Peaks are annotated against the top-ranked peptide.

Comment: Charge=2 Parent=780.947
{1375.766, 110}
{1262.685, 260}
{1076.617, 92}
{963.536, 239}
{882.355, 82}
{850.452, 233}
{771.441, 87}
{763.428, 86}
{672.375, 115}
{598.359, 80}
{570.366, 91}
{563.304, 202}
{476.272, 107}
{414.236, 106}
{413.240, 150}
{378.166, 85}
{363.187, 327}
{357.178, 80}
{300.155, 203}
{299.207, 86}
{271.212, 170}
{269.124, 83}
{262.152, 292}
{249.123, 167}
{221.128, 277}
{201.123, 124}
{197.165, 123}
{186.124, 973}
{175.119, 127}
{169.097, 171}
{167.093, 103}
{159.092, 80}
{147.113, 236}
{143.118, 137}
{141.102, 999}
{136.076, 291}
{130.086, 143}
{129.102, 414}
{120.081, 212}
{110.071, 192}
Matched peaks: 147.113 [y1 +K], 363.187 [y3 +TD], 476.272 [y4 +I], 563.304 [y5 +S], 850.452 [y8 +SSL], 963.536 [y9 +I], 1076.617 [y10 +I], 1262.685 [y12 +DA], 1375.766 [y13 +I], 186.124 [b1 +(+57.02)-K], 299.207 [b2 +I], 414.236 [b3 +D], 598.359 [b5 +AI], 129.102 [y1-H2O], 130.086 [y1-NH3], 271.212 [a2], 570.366 [a5], 201.123 [int. IS], 300.155 [int. IDA], 413.240 [int. IDAI]
Top hit: (+57.02)-KIDAIISSLSITDK
Probability correct: 80%
Alternatives: K(+57.02)IDAIISSLSITDK [5%]
The peaks do not settle the modification site.
Taxon: Escherichia coli
Observed mass: 1559.879 Da

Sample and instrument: Organism of origin: Escherichia coli. The digestion used trypsin. The spectra come from Q Exactive, and fragmentation was by HCD.